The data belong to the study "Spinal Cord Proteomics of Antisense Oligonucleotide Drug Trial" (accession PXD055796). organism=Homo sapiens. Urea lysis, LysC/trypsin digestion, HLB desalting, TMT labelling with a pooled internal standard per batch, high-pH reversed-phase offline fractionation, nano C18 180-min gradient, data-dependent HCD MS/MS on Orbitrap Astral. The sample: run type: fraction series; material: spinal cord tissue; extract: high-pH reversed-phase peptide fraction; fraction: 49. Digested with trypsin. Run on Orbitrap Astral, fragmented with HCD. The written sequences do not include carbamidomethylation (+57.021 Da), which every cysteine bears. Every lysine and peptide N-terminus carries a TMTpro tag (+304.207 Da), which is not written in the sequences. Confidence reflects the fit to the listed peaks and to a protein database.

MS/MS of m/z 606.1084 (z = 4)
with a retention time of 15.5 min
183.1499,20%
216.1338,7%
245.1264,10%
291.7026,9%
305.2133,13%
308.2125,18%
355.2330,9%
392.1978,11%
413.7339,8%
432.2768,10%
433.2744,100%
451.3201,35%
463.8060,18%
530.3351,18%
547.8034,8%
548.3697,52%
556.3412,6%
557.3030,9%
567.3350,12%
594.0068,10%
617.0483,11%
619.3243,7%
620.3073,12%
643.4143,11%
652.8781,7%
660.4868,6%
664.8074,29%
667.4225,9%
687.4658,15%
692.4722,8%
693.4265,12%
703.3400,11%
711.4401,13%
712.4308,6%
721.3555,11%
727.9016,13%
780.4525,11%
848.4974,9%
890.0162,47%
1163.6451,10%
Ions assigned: 451.3201 = y1, 548.3697 = y2, 890.0162 = y12^2, 433.2744 = b1, 530.3351 = b2, 643.4143 = b3, 667.4225 = y3-H2O, 392.1978 = internal-PFF, 620.3073 = internal-PFFVE, 721.3555 = internal-PFFVET, 305.2133 = whole tag
Top candidate: QPIPFFVETLIFHPK (prob. 90%)
Chemical formula: C107[13C]14H183N21[15N]4O26
Calculated mass: 2420.4117 Da
Share of listed intensity explained: 50%
Bonds covered: 5 of 14
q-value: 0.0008
Protein: VPS10 domain-containing receptor SorCS2 (SORCS2, Q96PQ0)
Protein positions: 244-258
Taxon: Homo sapiens
Order not fixed by the main ion series: P4-H13